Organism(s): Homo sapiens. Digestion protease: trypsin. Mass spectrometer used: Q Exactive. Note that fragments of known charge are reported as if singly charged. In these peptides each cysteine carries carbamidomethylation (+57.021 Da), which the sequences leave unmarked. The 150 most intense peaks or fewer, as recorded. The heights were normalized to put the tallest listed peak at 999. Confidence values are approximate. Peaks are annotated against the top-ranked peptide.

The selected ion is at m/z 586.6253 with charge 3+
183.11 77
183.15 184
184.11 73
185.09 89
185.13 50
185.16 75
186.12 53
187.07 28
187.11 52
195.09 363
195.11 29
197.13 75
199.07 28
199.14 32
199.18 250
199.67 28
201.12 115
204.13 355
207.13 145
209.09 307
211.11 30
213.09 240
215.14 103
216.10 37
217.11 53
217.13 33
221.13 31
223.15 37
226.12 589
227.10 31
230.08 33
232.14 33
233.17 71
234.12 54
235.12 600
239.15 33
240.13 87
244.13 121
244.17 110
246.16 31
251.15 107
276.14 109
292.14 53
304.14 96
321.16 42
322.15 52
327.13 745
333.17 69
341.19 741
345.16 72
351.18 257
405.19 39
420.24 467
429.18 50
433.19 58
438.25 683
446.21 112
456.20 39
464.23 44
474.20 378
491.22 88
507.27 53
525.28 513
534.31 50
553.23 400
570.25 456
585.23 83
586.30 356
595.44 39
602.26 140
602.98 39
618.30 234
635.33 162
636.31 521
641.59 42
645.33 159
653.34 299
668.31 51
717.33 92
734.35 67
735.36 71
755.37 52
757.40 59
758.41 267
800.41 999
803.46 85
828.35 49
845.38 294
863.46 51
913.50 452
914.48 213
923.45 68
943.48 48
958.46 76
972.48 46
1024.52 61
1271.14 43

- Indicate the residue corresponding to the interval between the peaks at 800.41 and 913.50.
  Difference 113.09, in line with leucine or isoleucine (L/I) (residue mass 113.08).

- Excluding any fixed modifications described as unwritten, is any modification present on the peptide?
  No, none to report.

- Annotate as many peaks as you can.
  185.09 int SP, 186.12 y2-H2O, 187.11 y2-NH3, 195.09 int HG, 204.13 y2, 207.13 int PH-CO, 213.09 int PD, 216.10 int QS, 226.12 b2-H2O, 227.10 b2-NH3, 230.08 int DN, 235.12 int PH, 244.13 b2, 276.14 int FQ, 304.14 int SPH-H2O, 322.15 int SPH, 327.13 int PDN, 341.19 y3, 420.24 y4-H2O, 438.25 y4, 456.20 b4, 474.20 int PDNF, 507.27 y5-H2O, 525.28 y5, 553.23 b5-NH3, 570.25 b5, 602.26 int PDNFQ, 635.33 y6-H2O, 636.31 y6-NH3, 653.34 y6, 717.33 b6, 800.41 y7, 828.35 b7-NH3, 845.38 b7, 913.50 y8, 958.46 b8, 1024.52 y9-NH3

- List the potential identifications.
  DKPDNFQLFQSPHGK
ID confidence: 99%